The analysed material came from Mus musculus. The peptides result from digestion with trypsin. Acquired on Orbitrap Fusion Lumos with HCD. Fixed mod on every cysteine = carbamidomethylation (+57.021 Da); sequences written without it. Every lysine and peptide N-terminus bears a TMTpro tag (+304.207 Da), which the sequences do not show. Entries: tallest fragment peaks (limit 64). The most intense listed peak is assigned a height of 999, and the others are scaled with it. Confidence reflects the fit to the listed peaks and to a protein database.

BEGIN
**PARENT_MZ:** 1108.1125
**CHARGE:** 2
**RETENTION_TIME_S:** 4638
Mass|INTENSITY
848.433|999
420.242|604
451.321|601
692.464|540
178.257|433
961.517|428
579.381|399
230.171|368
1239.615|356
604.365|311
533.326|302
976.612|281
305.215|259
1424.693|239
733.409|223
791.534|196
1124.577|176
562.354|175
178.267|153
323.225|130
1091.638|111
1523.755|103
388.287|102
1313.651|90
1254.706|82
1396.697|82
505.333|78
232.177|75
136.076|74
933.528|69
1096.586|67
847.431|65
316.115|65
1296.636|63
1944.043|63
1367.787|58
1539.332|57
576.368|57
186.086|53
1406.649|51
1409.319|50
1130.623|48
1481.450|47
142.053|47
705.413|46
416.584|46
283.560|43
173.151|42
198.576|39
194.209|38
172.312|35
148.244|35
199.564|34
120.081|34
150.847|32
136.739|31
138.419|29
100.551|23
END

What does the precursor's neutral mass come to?
From (m/z − 1.00728) × 2 we get 2214.210 Da.

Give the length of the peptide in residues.
14 residues in total.

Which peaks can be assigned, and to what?
- 451.321: y1 +K
- 579.381: y2 +Q
- 692.464: y3 +L
- 791.534: y4 +V
- 976.612: y6 +GQ
- 1091.638: y7 +D
- 1254.706: y8 +Y
- 1367.787: y9 +L
- 420.242: b1 +D
- 533.326: b2 +L
- 604.365: b3 +A
- 733.409: b4 +E
- 848.433: b5 +D
- 961.517: b6 +L
- 1124.577: b7 +Y
- 1239.615: b8 +D
- 1296.636: b9 +G
- 1424.693: b10 +Q
- 1523.755: b11 +V
- 562.354: y2-NH3
- 505.333: a2
- 576.368: a3
- 705.413: a4
- 933.528: a6
- 1096.586: a7
- 1396.697: a10
- 186.086: int. GQ
- 316.115: int. AED
- 136.076: immonium Y
- 305.215: tag ion

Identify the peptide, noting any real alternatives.
DLAEDLYDGQVLQK - 0.99